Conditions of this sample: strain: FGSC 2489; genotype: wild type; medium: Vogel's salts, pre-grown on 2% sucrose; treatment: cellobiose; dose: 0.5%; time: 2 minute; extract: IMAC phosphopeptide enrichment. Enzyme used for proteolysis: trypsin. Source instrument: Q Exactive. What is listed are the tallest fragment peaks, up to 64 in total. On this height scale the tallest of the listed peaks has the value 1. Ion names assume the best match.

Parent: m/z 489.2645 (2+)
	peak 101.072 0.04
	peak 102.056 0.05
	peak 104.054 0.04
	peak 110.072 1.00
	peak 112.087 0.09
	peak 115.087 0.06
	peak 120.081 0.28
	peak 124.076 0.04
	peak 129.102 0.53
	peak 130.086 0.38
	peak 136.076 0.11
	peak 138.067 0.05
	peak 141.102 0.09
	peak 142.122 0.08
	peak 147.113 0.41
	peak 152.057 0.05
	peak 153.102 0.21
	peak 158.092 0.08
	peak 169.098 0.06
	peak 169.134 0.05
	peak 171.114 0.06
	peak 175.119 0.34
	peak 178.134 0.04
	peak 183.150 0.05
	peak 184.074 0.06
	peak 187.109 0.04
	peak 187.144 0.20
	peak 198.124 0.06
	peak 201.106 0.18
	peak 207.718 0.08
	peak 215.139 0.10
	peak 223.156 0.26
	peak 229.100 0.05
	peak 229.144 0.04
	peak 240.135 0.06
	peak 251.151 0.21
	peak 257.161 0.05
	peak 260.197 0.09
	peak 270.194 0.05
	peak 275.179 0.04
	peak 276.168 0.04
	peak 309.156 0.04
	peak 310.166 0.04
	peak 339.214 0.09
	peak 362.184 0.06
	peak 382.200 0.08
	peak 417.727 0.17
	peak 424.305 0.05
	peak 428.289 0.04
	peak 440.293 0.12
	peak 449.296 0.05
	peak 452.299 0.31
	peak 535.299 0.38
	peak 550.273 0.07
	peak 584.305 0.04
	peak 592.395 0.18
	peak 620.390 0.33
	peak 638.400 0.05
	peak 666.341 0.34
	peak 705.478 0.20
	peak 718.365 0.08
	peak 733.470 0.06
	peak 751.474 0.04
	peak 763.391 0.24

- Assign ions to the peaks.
  535.299 [y5], 175.119 [y1], 666.341 [y6], 120.081 [F immonium], 763.391 [y7], 187.144 [a2], 215.139 [b2], 112.087 [R-NH3 immonium], 158.092 [y1-NH3], 382.200 [y7 2+], 257.161 [y2-NH3], 104.054 [M immonium]

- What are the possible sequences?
    ITPMGGFVR: confident

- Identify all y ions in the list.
  y1, y5, y6 and y7.

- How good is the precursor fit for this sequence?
  The theoretical m/z is 489.2655, which gives an error of -2.0 ppm.

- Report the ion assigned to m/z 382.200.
  The ion at m/z 382.200 is y7 2+, corresponding to the last 7 residues (PMGGFVR), charge 2+.